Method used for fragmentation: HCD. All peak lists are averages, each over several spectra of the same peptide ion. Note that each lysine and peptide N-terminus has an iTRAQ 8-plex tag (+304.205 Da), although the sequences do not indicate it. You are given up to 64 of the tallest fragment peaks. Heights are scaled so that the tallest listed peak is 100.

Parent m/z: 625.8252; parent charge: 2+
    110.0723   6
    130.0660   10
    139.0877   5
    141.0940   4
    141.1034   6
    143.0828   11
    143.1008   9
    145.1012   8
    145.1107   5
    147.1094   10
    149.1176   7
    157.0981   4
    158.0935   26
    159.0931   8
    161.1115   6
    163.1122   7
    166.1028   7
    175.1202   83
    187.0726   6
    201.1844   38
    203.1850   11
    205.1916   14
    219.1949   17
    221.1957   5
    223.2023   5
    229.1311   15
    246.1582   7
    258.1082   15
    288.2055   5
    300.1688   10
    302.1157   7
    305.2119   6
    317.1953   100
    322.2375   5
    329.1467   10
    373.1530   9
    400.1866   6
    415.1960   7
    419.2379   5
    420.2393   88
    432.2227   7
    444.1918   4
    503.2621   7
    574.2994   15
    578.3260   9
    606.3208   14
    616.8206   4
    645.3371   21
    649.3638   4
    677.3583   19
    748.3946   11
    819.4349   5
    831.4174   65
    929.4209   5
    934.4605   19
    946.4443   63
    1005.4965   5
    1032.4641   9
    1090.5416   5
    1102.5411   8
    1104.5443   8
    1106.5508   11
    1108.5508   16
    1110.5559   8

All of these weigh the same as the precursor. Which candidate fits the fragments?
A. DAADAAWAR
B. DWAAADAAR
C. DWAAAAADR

B.

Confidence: firm
Peak identities:
* 317.1953 = y3
* 420.2393 = b1
* 175.1202 = y1
* 831.4174 = y8
* 158.0935 = y1-17
* 645.3371 = y7
* 677.3583 = b3
* 934.4605 = b6
* 258.1082 = int AAD
* 229.1311 = y2-17
* 574.2994 = y6
* 606.3208 = b2
* 143.0828 = int AA
* 748.3946 = b4
* 329.1467 = int AAAD
* 300.1688 = y3-17
* 578.3260 = a2
* 159.0931 = imm W
* 503.2621 = y5
* 432.2227 = y4
* 246.1582 = y2
* 415.1960 = y4-17
* 187.0726 = int AD
* 305.2119 = whole tag
* 1005.4965 = b7
* 819.4349 = b5
* 649.3638 = a3
* 616.8206 = prec-18^2+